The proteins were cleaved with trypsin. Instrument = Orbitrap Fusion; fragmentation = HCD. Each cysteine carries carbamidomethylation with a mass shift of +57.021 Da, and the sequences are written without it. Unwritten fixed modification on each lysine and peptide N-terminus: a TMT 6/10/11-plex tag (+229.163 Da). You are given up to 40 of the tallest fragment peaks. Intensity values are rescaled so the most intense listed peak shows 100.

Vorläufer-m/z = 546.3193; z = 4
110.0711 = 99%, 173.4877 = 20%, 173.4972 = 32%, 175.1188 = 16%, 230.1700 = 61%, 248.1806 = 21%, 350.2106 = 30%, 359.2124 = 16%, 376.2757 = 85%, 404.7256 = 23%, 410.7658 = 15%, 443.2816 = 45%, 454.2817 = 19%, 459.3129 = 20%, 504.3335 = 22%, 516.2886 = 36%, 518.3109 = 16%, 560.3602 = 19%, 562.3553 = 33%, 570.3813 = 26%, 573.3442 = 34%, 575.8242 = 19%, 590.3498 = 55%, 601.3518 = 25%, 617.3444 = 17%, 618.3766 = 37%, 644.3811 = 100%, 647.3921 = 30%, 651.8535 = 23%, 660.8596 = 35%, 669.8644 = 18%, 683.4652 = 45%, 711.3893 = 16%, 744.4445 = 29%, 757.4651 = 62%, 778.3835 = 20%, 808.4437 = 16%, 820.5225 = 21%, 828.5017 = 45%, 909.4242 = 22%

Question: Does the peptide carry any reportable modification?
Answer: Yes. Modification entry: deamidation on N8.

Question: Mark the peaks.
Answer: y1 +K at 376.28, y2 +Q at 504.33, y3 +N at 618.38, b3 +VQL at 570.38, b4 +L at 683.47, b5 +H at 820.52, b5++ at 410.77, b6++ +S at 454.28, b7++ +Q at 518.31, b8++ +N[Deamidated] at 575.82, b10++ +TS at 669.86, y3-NH3 at 601.35, b9-H2O++ at 617.34, b10-H2O++ at 660.86, immonium H at 110.07, whole tag at 230.17

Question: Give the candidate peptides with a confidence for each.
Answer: VQLLHSQN[Deamidated]TSLINQK (prob. 0.95)

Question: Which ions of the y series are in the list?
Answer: y1, y2 and y3.

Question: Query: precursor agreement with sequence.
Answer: Compared with the calculated m/z (546.3204), the error amounts to -1.9 ppm.